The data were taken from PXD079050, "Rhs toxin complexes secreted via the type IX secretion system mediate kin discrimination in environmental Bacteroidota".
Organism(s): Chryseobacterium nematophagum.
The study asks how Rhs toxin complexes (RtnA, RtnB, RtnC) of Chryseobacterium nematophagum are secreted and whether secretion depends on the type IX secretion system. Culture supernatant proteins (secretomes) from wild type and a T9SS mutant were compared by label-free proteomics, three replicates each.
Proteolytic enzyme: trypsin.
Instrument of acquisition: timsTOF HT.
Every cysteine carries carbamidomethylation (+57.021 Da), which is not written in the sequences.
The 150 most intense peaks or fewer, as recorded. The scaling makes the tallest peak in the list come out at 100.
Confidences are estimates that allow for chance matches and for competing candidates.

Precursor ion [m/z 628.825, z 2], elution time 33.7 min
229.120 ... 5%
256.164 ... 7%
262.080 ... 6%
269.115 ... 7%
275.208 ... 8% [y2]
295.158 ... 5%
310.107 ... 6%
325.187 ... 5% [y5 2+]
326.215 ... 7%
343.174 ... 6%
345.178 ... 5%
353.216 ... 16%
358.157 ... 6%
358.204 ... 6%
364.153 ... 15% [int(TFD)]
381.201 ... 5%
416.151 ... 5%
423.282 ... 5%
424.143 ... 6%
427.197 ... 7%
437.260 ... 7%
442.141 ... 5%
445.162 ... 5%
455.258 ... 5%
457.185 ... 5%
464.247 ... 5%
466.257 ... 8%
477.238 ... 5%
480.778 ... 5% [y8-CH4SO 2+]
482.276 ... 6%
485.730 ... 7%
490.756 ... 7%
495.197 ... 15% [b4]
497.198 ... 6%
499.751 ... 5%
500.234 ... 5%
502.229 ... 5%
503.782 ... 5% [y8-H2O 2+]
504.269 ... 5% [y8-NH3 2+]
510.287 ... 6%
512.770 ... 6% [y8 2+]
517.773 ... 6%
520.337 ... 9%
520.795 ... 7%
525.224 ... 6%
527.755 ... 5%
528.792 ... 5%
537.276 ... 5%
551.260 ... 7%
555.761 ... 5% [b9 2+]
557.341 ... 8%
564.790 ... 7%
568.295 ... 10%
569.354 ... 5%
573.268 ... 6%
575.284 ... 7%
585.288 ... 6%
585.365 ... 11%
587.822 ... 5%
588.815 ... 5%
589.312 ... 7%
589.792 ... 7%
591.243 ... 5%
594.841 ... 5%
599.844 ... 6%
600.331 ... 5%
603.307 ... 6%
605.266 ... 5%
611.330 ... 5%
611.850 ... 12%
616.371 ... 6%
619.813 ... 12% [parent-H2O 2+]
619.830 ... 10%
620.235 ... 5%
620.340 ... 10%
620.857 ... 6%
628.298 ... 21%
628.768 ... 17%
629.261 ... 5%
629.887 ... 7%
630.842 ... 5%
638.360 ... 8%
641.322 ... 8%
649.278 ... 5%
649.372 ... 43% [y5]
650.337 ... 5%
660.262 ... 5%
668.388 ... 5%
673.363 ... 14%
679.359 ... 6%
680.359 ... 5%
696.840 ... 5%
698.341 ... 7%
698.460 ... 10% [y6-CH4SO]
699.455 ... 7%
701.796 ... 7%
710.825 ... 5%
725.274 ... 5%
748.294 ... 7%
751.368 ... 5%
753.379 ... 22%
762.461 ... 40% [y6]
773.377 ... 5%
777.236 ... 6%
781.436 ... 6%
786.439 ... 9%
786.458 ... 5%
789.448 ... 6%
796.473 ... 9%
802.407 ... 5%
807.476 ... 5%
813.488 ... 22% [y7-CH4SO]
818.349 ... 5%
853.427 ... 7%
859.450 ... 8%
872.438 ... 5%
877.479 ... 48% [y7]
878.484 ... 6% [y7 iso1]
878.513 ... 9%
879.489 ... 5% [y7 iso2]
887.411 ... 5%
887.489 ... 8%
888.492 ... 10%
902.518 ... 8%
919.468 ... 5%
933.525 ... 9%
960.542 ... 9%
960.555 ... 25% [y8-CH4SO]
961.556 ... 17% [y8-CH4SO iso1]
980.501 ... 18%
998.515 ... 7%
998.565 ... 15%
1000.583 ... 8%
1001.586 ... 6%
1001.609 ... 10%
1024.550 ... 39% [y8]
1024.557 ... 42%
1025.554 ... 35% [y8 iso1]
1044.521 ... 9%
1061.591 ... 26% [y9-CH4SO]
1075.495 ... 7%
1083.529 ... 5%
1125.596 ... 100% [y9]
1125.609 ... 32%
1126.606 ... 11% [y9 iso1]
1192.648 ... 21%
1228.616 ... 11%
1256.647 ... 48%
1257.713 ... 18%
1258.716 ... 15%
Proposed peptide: MTFDINM(ox)IKK
Estimated confidence: near certain, 99%
Molecular formula: C55H93N13O16S2 | Explained intensity: 33% | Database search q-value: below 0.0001 | Measured neutral mass: 1255.635 Da